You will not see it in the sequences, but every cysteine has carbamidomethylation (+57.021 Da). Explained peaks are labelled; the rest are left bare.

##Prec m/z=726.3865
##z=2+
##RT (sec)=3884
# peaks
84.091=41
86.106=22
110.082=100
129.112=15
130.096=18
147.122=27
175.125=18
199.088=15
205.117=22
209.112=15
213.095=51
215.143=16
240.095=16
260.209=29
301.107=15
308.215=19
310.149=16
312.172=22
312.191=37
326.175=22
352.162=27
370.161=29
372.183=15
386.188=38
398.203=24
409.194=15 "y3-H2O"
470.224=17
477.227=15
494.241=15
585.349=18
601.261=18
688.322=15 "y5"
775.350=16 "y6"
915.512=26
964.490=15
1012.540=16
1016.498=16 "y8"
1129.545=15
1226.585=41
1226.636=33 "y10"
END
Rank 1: KPPLIQSFNDHR
Assignment confidence: 90%
Modifications: none; Molecular formula: C65H102N20O18; Mass error: -6.6 ppm; Intensity explained: 10%; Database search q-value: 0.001; Precursor neutral mass: 1450.758 Da; Order not shown by the fragments: K1-P2, P3-L4, I5-Q6, F8-R12

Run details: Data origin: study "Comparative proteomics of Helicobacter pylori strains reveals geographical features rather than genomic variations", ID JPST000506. Sample details: organism: Helicobacter pylori. The proteins underwent trypsin digestion.